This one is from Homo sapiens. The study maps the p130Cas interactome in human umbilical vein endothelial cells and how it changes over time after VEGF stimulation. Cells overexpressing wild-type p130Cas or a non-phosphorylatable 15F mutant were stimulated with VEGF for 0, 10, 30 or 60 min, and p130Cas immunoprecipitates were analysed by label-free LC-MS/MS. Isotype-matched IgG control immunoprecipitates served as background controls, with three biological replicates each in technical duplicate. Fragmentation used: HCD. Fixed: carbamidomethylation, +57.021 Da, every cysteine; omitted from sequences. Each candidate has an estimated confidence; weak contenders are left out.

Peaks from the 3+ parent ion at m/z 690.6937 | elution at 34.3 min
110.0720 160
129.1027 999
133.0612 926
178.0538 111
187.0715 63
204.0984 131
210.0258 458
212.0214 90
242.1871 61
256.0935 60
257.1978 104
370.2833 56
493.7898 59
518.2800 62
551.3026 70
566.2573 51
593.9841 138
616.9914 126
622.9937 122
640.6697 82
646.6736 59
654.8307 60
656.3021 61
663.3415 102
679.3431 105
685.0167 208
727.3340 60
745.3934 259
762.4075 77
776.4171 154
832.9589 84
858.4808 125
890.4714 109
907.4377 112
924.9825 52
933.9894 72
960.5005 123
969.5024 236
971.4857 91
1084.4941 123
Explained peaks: 110.07 is imm. H, 129.10 is b2++, 133.06 is y1, 187.07 is y2-NH3, 204.10 is y2, 242.19 is internal KL, 257.20 is b2, 370.28 is b3, 493.79 is b8++, 551.30 is b9++, 654.83 is y12-NH3++, 656.30 is y6, 663.34 is y12++, 685.02 is prec-NH3+++, 727.33 is y7, 745.39 is b6, 776.42 is b13++, 832.96 is b14++, 858.48 is b7, 890.47 is b15++, 907.44 is y16++, 924.98 is b16-H2O++, 933.99 is b16++, 960.50 is b17-H2O++, 969.50 is b17++, 971.49 is y17++, 1084.49 is y10
Top hit: KKLEMDLKDLEAHIDSAN, probability 99%
Formula: C88H148N24O31S
Calculated mass: 2069.0463 Da
Error: +6.3 ppm
Intensity explained: 75%
Backbone bonds with an ion: 14 of 17
Organism: Homo sapiens